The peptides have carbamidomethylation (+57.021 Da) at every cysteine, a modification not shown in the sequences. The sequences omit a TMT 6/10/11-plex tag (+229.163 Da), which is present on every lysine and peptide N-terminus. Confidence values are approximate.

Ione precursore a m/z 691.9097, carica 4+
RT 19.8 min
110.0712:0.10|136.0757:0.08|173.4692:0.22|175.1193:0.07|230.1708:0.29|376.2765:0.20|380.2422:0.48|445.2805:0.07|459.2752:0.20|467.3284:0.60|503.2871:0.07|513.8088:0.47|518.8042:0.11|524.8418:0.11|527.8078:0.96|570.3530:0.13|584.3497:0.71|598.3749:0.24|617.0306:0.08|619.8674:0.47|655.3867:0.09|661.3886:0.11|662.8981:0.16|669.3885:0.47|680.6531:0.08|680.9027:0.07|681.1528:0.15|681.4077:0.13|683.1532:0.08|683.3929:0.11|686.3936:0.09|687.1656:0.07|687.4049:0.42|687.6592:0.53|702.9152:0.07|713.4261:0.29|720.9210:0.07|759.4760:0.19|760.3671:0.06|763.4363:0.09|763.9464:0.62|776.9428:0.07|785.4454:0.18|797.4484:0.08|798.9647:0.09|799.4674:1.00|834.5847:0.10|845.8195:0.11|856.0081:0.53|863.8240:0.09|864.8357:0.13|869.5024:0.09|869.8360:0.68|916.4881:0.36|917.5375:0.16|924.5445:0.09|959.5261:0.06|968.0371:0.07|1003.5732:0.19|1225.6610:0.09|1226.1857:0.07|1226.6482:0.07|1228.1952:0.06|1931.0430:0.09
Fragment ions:
376.2765  y1
834.5847  y3
467.3284  y4(2+)
524.8418  y5(2+)
598.3749  y6(2+)
662.8981  y7(2+)
713.4261  y8(2+)
763.9464  y9(2+)
799.4674  y10(2+)
856.0081  y11(2+)
924.5445  y12(2+)
968.0371  y13(2+)
1003.5732  y14(2+)
669.3885  y14(3+)
759.4760  b3
380.2422  b3(2+)
917.5375  b5
459.2752  b5(2+)
527.8078  b6(2+)
584.3497  b7(2+)
619.8674  b8(2+)
720.9210  b10(2+)
785.4454  b11(2+)
916.4881  b13(2+)
1931.0430  b14
959.5261  y13-17(2+)
518.8042  b6-18(2+)
661.3886  b9-18(2+)
687.4049  precursor-18(4+)
687.6592  precursor-17(4+)
110.0712  Imm-H
230.1708  whole tag
Candidate peptides:
1. KGDASHLATTEFDVTKK, confident, 99%
PTMs: only the fixed ones | Chemical formula: C112[13C]16H210N26[15N]4O36 | Calculated mass: 2763.5942 Da | Intensity explained: 72% | Bond coverage: 13 of 16 | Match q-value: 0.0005 | Observed mass: 2763.610 Da | Order not fixed by the main ion series: K1-D3, T15-K16

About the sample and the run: This one is from Chlamydomonas reinhardtii. Sample conditions: material: extracellular vesicles from culture medium. Proteins were proteolysed with trypsin. MS/MS on Orbitrap Fusion, fragmentation by HCD.